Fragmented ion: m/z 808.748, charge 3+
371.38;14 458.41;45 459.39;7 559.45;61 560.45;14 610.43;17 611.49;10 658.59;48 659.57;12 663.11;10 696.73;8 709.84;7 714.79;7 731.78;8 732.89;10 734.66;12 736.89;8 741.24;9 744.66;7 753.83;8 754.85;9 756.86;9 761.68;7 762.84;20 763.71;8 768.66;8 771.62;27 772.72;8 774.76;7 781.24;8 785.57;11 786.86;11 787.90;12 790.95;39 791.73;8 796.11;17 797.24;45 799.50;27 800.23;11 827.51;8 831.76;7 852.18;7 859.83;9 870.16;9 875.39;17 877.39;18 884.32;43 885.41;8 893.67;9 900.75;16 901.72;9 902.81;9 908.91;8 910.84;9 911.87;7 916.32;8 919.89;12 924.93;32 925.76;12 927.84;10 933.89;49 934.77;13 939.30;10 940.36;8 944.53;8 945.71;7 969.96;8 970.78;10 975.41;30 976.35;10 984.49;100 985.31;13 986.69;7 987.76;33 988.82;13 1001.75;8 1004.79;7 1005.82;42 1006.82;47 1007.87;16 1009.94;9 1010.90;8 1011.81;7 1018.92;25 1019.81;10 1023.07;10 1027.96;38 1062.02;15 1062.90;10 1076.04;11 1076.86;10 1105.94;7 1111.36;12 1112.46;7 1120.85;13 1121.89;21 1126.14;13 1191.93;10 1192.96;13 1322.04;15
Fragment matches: 458.41: y4, 559.45: y5, 658.59: y6, 771.62: y7, 900.75: y8, 987.76: y9, 774.76: y14++, 1005.82: b8, 663.11: b11++, 827.51: b14++, 884.32: b15++, 933.89: b16++, 744.66: b6-H2O, 924.93: b16-H2O++, 371.38: y3 or b3, 1027.96: y18++ or b18++, 459.39: y4 13C, 560.45: y5 13C, 659.57: y6 13C, 772.72: y7 13C, 901.72: y8 13C, 988.82: y9 13C
Peptide call: EIKDLYDQGFDISELVTSPVR
How sure: confident
Runners-up: none
Modifications: none; Elemental formula: C108H170N26O37; Calculated monoisotopic mass: 2423.2220 Da; Share of listed intensity explained: 34%; Precursor neutral mass: 2423.222 Da; Residues the ladder does not order: E1-D7, G9-D11, S18-R21

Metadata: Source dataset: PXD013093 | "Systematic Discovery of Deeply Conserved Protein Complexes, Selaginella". Sampled organism(s): Selaginella moellendorffii. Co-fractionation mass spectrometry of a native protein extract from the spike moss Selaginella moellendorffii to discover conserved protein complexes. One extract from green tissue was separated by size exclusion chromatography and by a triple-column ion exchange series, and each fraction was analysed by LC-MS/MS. Sample conditions: run type: fraction series; material: green tissue; extract: native protein extract, size exclusion chromatography; fraction: SEC fraction 20. Peptides were produced with trypsin as the protease. What were the spectra measured on? Orbitrap Fusion Lumos. Fragment tolerance: 0.5 m/z.